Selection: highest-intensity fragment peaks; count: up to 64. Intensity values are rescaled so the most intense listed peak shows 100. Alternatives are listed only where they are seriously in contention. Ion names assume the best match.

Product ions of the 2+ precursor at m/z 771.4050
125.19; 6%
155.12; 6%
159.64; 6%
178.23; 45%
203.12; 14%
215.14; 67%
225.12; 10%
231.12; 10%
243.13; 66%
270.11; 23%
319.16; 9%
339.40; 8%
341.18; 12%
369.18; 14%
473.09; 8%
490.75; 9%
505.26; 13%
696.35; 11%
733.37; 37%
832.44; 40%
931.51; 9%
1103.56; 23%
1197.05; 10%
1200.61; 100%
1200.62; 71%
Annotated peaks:
y3	319.16
y5	505.26
y7	733.37
y8	832.44
y9	931.51
y11	1103.56
y12	1200.61
b2	243.13
b2-H2O	225.12
a2	215.14
int PGD	270.11
int VPGD	369.18
Peptide matches:
#1 EIVPGDVVEVSVGDK	0.99
Mods: none | Formula: C67H112N16O25 | Calculated monoisotopic mass: 1540.7985 Da | Precursor error: -1.9 ppm | Cleavages seen: 8 of 14

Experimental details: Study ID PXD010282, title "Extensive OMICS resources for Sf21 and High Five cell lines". The study covers Spodoptera frugiperda and Trichoplusia ni. Sample details: strain: High Five; material: cells; extract: tryptic peptides, high pH reversed-phase prefractionated; method: MaxQuant Andromeda peak list, HCD FTMS. The sample was digested using trypsin. Fragment m/z values are singly charged equivalents where a charge could be assigned, and as recorded otherwise.